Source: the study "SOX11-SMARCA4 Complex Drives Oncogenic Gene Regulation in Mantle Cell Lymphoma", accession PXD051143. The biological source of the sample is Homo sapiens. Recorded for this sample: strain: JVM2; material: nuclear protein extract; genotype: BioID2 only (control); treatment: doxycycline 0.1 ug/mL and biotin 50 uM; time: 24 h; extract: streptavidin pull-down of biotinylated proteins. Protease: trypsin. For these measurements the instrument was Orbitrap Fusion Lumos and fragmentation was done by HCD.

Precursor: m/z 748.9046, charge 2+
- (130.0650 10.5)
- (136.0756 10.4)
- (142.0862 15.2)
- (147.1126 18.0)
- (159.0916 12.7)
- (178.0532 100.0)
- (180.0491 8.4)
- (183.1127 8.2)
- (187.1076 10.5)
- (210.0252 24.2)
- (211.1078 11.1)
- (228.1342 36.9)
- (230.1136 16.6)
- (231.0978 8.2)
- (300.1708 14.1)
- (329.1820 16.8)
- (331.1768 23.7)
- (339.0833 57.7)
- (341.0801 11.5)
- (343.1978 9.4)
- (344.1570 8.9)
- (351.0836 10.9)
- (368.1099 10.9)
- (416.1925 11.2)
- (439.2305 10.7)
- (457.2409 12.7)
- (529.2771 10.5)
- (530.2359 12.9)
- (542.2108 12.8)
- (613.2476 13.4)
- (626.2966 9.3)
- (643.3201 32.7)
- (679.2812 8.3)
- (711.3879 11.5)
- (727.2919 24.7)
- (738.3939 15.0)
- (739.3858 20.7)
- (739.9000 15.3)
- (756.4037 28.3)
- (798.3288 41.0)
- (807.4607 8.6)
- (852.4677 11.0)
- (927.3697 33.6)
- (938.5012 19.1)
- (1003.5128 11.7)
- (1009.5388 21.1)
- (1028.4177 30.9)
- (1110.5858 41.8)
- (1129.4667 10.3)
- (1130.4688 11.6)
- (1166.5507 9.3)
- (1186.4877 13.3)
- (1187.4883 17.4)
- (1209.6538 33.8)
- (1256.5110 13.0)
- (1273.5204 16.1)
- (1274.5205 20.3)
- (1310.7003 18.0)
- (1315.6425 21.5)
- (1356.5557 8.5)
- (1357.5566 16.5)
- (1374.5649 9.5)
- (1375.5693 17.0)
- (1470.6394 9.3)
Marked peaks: 147.1126 = y1 +K, 807.4607 = y7, 938.5012 = y8 +M, 1009.5388 = y9 +A, 1110.5858 = y10 +T, 1209.6538 = y11 +V, 1310.7003 = y12 +T, 1003.5128 = b9, 739.9000 = parent-18^2, 136.0756 = Y immonium
Peptide: K[+58.0055]TVTAMDVVYALK
Match probability: 0.75
Other contenders: nothing close
Measured neutral mass: 1495.795 Da